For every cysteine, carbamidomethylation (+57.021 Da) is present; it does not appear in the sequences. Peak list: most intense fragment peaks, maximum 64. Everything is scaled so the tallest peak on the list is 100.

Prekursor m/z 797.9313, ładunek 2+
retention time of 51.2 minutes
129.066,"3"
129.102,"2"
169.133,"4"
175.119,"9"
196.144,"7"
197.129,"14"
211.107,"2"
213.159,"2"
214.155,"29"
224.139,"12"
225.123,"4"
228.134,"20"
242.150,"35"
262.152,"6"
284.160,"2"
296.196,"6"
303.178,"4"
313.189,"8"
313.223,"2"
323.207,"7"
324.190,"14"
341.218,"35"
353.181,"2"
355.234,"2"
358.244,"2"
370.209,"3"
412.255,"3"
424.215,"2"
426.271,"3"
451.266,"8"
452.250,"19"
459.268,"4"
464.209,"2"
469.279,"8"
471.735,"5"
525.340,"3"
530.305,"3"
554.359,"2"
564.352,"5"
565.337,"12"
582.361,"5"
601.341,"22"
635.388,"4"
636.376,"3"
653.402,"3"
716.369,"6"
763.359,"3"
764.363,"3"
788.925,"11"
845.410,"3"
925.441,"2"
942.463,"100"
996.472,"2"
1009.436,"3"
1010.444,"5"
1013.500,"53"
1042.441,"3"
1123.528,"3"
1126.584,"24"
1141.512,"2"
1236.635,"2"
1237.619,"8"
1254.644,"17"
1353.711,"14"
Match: QLVQLAPEDAAGVQR
Confidence: 99%
Mods: none; Formula: C68H115N21O23; Calculated mass: 1593.8475 Da; Bonds covered: 12 of 14; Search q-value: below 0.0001; Protein match: Adventurous gliding motility protein AgmK (agmK, Q1D2V1); Protein's organism: Myxococcus xanthus; Observed mass: 1593.848 Da; Residues whose order the peaks leave open: Q1-L2, G12-V13
Assigned peaks: 942.463 [y9] | 1013.500 [y10] | 242.150 [b2] | 341.218 [b3] | 214.155 [a2] | 1126.584 [y11] | 601.341 [y6] | 228.134 [int. VQ] | 452.250 [b4-NH3] | 1254.644 [y12] | 324.190 [b3-NH3] | 1353.711 [y13] | 224.139 [b2-H2O] | 565.337 [b5-NH3] | 788.925 [prec-H2O 2+] | 175.119 [y1] | 469.279 [b4] | 451.266 [b4-H2O] | 1237.619 [y12-NH3] | 313.189 [int. QLA] | 323.207 [b3-H2O] | 716.369 [y7] | 471.735 [y9 2+] | 582.361 [b5] | 564.352 [b5-H2O] | 225.123 [b2-NH3] | 459.268 [y4] | 635.388 [b6-H2O] | 303.178 [y2] | 412.255 [int. VQLA] | 530.305 [y5] | 845.410 [y8] | 653.402 [b6] | 129.066 [int. AG] | 636.376 [b6-NH3] | 925.441 [y9-NH3] | 1236.635 [y12-H2O] | 313.223 [a3] | 996.472 [y10-NH3] | 213.159 [int. LV]

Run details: The sample originates from Myxococcus xanthus DK 1622. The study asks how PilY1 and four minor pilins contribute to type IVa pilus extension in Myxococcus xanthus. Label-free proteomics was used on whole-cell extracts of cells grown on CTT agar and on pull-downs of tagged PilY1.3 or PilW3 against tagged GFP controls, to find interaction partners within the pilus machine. The sample: strain: DK1622 derivative. Digestion enzyme: trypsin. Measured on Q Exactive.